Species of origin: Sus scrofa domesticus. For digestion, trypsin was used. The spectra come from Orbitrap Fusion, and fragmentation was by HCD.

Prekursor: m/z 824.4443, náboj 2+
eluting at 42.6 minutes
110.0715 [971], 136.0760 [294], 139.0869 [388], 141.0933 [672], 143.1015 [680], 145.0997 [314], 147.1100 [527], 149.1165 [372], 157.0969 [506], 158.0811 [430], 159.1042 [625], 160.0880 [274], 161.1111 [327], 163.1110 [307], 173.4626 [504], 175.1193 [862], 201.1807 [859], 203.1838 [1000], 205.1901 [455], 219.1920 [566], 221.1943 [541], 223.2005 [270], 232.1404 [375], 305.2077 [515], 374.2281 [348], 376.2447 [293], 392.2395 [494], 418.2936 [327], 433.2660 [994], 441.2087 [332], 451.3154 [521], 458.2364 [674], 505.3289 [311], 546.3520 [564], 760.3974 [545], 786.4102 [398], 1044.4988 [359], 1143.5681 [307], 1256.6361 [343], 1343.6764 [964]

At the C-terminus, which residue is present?
Arginine, i.e. R.

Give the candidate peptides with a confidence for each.
1. (itraq8)-SLVEESQLPEGR: 99%

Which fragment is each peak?
y1 175.12
y2 232.14
y4-17 441.21
y4 458.24
b2 505.33
y7 786.41
y9 1044.50
y10 1143.57
y11 1256.64

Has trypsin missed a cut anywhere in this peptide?
The peptide contains none.

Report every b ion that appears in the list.
b2.

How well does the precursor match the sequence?
Calculated m/z: 824.4464; error: -2.5 ppm.